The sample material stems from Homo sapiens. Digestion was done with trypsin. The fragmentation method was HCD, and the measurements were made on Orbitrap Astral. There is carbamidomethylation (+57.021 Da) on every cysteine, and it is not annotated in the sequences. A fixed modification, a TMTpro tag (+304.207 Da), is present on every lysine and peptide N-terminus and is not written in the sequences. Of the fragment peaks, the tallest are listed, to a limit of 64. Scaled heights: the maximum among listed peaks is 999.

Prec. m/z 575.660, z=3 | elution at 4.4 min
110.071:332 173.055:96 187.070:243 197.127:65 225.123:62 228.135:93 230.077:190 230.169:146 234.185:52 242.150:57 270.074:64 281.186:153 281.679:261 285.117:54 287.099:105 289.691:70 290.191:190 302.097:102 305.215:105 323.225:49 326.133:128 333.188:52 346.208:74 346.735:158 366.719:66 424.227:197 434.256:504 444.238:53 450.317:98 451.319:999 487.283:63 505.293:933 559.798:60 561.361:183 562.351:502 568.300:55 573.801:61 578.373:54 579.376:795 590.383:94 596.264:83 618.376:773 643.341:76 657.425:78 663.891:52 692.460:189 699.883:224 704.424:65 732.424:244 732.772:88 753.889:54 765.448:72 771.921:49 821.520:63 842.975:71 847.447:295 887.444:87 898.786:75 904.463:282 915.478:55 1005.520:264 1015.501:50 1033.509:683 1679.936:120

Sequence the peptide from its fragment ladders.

The precursor ion at m/z 575.660 carries charge 3+, so its neutral mass is 1723.958 Da.

y ions read from the C-terminal end; the starting point is water plus a proton (19.018):
y1 451.319: +432.301 = K(+304.21)
y2 579.376: +128.057 = Q
y3 692.460: +113.084 = L/I
What remains between the final y ion and the whole peptide (MH+)? 1032.51 = an unresolved gap

b series, N-terminal residue first, counted from a proton (1.007):
b1 434.256: +433.249 = E with the terminal +304.21
b2 505.293: +71.037 = A
b3 618.376: +113.083 = L/I
b4 732.424: +114.048 = N
b5 847.447: +115.023 = D
b6 904.463: +57.016 = G
b7 1033.509: +129.046 = E
What is left from the last b ion to MH+ less water: 673.45 = an unresolved gap

Peptide matched to the spectrum: EALNDGELQK, computed mass 1723.960 Da. The ladders do not distinguish L from I.

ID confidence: very high
Peak annotations: 451.319 = y1, 579.376 = y2, 290.191 = y2++, 692.460 = y3, 346.735 = y3++, 434.256 = b1, 505.293 = b2, 618.376 = b3, 732.424 = b4, 847.447 = b5, 904.463 = b6, 1033.509 = b7, 562.351 = y2-NH3, 281.679 = y2-NH3++, 487.283 = b2-H2O, 887.444 = b6-NH3, 1015.501 = b7-H2O, 590.383 = a3, 704.424 = a4, 1005.520 = a7, 173.055 = internal DG, 187.070 = internal GE, 228.135 = internal LN, 230.077 = internal ND, 242.150 = internal LQ, 287.099 = internal NDG, 302.097 = internal DGE, 305.215 = tag ion